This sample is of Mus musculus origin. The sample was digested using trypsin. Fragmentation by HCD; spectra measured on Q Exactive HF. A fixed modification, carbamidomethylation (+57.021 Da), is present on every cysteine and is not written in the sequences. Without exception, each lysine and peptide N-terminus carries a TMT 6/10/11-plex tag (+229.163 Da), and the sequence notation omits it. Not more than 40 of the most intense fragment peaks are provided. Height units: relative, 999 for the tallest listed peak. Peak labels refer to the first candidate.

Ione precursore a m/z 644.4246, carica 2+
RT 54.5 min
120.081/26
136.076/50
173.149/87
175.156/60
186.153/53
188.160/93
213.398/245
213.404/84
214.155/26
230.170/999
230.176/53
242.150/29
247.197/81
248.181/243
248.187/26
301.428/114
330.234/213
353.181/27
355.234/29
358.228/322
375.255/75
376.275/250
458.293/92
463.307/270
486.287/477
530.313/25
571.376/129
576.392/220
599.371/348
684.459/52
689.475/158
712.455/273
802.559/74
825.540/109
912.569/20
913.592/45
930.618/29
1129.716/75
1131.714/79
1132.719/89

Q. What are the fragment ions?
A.
| m/z | ion |
|---|---|
| 376.275 | y1 |
| 463.307 | y2 |
| 576.392 | y3 |
| 689.475 | y4 |
| 802.559 | y5 |
| 930.618 | y6 |
| 358.228 | b1 |
| 486.287 | b2 |
| 599.371 | b3 |
| 712.455 | b4 |
| 825.540 | b5 |
| 912.569 | b6 |
| 913.592 | y6-NH3 |
| 330.234 | a1 |
| 458.293 | a2 |
| 571.376 | a3 |
| 684.459 | a4 |
| 214.155 | int QL-CO |
| 242.150 | int QL |
| 355.234 | int QLL |
| 230.170 | intact tag |

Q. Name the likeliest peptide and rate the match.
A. QQLLLSK (confidence 99%)

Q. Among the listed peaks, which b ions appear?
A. b1, b2, b3, b4, b5 and b6.